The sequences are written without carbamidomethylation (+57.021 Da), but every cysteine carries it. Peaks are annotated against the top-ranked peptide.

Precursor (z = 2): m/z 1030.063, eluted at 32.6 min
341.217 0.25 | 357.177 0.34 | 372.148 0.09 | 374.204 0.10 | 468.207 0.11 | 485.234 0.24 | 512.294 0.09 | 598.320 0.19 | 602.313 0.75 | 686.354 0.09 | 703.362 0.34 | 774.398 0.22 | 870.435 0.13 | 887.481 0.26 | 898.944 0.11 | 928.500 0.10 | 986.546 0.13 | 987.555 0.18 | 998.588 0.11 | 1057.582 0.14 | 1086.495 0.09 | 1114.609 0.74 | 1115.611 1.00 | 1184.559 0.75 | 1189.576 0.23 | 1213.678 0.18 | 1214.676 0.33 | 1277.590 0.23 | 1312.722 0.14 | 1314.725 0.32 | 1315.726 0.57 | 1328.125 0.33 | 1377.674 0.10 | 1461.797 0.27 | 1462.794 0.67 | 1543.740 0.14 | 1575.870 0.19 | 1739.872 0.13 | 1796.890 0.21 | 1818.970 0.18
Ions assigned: 602.313 y6, 703.362 y7 +T, 774.398 y8 +A, 887.481 y9 +L, 986.546 y10 +V, 1057.582 y11 +A, 1114.609 y12 +G, 1213.678 y13 +V, 1314.725 y14 +T, 1461.797 y15 +F, 357.177 b3 +LQD, 485.234 b4 +Q, 598.320 b5 +L, 468.207 b4-NH3, 341.217 GAVL internal, 1115.611 y12 isotope
Hits:
* LQDQLFTVGAVLATPEGTKA [good]
PTMs: none | Calculated mass: 2058.0997 Da | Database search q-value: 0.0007 | Order not shown by the fragments: L1-D3, P15-A20

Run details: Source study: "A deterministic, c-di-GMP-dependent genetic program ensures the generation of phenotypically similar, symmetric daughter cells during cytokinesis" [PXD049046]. Material from Myxococcus xanthus was analysed. Digested with trypsin. The measurements used Orbitrap Exploris 480 as the mass spectrometer and HCD for fragmentation.